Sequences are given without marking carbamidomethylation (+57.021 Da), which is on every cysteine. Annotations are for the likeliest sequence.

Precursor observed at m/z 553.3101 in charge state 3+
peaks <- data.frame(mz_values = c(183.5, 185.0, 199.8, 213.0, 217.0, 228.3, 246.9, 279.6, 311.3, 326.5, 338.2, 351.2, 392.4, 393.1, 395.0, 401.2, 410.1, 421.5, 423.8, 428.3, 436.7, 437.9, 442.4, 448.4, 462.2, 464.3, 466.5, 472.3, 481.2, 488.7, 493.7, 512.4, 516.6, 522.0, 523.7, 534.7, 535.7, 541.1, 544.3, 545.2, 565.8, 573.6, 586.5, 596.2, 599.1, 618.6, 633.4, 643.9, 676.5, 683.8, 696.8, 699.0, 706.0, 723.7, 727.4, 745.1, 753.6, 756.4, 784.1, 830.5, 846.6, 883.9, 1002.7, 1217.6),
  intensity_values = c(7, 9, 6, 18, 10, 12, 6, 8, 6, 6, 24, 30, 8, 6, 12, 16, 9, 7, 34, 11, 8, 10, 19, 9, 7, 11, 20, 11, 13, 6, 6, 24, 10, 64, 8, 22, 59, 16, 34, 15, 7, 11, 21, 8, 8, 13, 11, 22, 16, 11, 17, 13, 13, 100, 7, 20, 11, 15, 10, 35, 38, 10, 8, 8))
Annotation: 462.2 -> y4; 437.9 -> y8²⁺; 466.5 -> y9²⁺; 573.6 -> y11²⁺; 199.8 -> b3²⁺; 727.4 -> b6; 393.1 -> b7²⁺; 442.4 -> b8²⁺; 599.1 -> b11²⁺; 706.0 -> b13²⁺; 756.4 -> b14²⁺ or y14-H2O²⁺
Likeliest peptide: QRIDTLGVSEPTITK
Est. probability: 90%
Chemical formula: C71H124N20O25
Calculated monoisotopic mass: 1656.9046 Da
Mass error: +2.3 ppm
Matched intensity: 12%
Backbone bonds with an ion: 7 of 14
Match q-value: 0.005
Protein's organism: Acetobacterium wieringae
Neutral mass: 1656.908 Da

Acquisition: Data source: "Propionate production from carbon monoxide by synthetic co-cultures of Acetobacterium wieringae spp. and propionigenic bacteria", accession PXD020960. The study covers Acetobacterium wieringae and Anaerotignum neopropionicum DSM 3847. The sample: strain: Acetobacterium wieringae strain JM + Anaerotignum neopropionicum DSM 3847; material: cell pellet; treatment: carbon monoxide with 20 mM acetate; medium: basal medium with 1 mM formate, 0.1 g/L yeast extract, 20 mM acetate, CO/N2/CO2 (50:30:20) headspace; time: day 4; extract: SDS lysate, in-gel trypsin digest; fraction: gel slice 1. The peptides come from proteins digested with trypsin. Fragmentation by CID; spectra measured on LTQ Orbitrap. The fragment scans are low resolution (about ±0.5 m/z).